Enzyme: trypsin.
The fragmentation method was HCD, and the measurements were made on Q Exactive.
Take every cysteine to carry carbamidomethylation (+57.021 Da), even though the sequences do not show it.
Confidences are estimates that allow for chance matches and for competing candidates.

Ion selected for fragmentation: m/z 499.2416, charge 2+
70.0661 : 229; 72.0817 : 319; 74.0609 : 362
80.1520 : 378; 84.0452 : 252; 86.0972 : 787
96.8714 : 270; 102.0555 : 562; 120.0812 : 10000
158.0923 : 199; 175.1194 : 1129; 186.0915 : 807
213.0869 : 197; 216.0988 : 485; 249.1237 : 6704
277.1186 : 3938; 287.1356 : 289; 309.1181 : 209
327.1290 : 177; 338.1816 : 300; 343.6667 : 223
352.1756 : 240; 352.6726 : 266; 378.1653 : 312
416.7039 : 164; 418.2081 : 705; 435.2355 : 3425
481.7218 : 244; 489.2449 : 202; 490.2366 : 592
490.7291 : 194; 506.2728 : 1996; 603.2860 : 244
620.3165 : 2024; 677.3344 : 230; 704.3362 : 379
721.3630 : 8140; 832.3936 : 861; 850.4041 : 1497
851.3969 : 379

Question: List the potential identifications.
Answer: FETNAPYR
Match confidence: 99%

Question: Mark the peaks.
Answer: y1+ 175.1194; y2+ 338.1816; y3+ 435.2355; y4+ 506.2728; y5+ 620.3165; y6+ 721.3630; y7+ 850.4041; b2+ 277.1186; b3+ 378.1653; y1-NH3+ 158.0923; y3-NH3+ 418.2081; y4-NH3+ 489.2449; y5-NH3+ 603.2860; y6-NH3+ 704.3362; y6-NH3++ 352.6726; y7-H2O+ 832.3936; y7-H2O++ 416.7039; a2+ 249.1237; p-H2O++ 490.2366; p-NH3++ 490.7291; internal TN 216.0988; internal TNA 287.1356; imm. P 70.0661; imm. T 74.0609; imm. E-H2O 84.0452; imm. E 102.0555; imm. F 120.0812

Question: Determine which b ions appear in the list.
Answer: b2 and b3.